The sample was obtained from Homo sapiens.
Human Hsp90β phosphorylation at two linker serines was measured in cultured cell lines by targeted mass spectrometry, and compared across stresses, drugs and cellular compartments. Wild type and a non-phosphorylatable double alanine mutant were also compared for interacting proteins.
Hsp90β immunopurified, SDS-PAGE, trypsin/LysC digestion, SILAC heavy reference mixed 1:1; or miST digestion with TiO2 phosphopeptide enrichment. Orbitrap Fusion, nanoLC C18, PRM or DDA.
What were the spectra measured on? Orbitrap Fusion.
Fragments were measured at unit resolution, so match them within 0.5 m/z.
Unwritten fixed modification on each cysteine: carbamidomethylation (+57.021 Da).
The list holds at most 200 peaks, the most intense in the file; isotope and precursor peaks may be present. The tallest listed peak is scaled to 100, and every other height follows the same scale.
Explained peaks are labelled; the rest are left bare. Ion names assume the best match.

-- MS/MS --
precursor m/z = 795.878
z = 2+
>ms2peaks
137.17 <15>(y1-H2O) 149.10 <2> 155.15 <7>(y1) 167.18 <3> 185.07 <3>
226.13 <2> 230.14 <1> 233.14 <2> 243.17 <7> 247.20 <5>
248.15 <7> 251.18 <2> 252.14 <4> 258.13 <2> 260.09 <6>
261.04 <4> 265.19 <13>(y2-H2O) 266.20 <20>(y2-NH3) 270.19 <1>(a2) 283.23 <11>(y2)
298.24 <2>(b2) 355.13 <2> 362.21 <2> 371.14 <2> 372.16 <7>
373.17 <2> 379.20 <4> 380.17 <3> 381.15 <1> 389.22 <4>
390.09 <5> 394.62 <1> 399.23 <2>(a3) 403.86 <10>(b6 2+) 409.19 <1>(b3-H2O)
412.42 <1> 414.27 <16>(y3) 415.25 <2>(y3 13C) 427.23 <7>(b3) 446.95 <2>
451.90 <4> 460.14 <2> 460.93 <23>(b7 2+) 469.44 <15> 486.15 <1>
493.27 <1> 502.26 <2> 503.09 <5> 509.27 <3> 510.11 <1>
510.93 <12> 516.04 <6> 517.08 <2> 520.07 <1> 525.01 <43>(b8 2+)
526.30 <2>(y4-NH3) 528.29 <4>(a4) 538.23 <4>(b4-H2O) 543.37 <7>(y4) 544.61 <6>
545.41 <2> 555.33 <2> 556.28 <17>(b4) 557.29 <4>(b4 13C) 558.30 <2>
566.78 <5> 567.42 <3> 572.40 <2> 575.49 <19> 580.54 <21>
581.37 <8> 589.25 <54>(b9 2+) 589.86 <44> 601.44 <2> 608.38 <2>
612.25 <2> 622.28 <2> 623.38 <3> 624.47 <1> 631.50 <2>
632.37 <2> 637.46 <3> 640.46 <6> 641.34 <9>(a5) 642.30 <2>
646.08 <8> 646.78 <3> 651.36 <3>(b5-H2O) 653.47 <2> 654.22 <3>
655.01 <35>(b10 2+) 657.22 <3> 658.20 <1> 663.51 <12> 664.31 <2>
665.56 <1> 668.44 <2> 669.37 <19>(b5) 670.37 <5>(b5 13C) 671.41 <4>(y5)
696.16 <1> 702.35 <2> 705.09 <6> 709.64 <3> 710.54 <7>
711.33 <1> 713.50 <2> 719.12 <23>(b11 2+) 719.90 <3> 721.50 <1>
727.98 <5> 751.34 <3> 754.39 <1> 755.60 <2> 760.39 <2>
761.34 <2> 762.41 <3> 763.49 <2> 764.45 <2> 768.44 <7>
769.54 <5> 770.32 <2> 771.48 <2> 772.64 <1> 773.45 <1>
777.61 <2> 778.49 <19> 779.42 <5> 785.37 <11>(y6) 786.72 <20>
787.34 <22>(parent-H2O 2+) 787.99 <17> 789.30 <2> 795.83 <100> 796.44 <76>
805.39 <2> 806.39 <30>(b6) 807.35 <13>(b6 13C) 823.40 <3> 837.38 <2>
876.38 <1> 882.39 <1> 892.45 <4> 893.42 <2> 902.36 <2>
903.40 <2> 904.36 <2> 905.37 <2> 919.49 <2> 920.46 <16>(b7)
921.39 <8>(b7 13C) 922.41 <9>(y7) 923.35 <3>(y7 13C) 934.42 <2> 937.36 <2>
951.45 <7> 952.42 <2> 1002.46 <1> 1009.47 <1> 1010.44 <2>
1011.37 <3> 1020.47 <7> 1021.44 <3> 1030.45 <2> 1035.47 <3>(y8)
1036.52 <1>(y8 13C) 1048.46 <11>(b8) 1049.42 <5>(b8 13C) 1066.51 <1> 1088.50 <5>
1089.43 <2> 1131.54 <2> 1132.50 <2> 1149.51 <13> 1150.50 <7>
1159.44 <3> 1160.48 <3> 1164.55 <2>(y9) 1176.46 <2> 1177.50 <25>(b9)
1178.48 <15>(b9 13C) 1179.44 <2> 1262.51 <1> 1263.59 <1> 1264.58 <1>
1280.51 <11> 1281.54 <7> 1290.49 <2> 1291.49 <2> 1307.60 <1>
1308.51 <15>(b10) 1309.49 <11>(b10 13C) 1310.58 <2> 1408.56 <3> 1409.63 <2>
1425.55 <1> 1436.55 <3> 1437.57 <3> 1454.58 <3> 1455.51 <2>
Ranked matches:
1) R(+10.01)MEELHNQEMQK(+8.01) (firm)
Modified residues: a heavy SILAC label on R1 and a heavy SILAC label on K12
Theoretical neutral mass: 1589.7409 Da
Bond coverage: 10 of 11
Protein match: Splicing factor, proline- and glutamine-rich (SFPQ, P23246)
Taxon: Homo sapiens
Neutral mass: 1589.741 Da
Order not fixed by the main ion series: R1-M2